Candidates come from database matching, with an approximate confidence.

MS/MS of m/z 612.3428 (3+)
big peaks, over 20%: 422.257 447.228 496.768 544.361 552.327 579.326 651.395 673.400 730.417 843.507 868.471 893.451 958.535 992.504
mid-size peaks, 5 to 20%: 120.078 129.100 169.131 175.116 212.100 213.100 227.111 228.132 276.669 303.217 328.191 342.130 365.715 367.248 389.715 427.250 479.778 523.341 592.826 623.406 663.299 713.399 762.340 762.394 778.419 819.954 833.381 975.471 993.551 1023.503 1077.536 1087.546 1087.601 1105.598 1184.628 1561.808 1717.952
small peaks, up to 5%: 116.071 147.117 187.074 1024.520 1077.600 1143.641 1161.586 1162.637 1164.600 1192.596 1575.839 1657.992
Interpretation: VPLRGQPEDIGEQIKR [near certain, 99%]
Formula: C79H135N25O25
Error: +0.3 ppm
Intensity explained: 71%
Bond coverage: 11 of 15
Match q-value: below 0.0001
Residues whose order the peaks leave open: L3-G5, P7-E8, Q13-I14
Labelled peaks:
ion	m/z
y6	730.417
b9	992.504
b6	651.395
y15²⁺	868.471
y8	958.535
y4	544.361
int. PLRGQ	552.327
b9²⁺	496.768
y7	843.507
y7²⁺	422.257
y5	673.400
int. PED	342.130
y10²⁺	592.826
y14²⁺	819.954
y10	1184.628
y6-NH3	713.399
b5	523.341
y15-H2O	1717.952
y6²⁺	365.715
y2	303.217
b10-H2O	1087.601
y5-H2O²⁺	328.191
y8²⁺	479.778
b10	1105.598
y1	175.116
int. PLR	367.248
b9-NH3	975.471
a2	169.131
int. GE	187.074
b11	1162.637

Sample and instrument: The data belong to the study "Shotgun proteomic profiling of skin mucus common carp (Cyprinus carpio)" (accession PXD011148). Source organism: Cyprinus carpio. The protease here was trypsin. The instrument was TripleTOF 5600.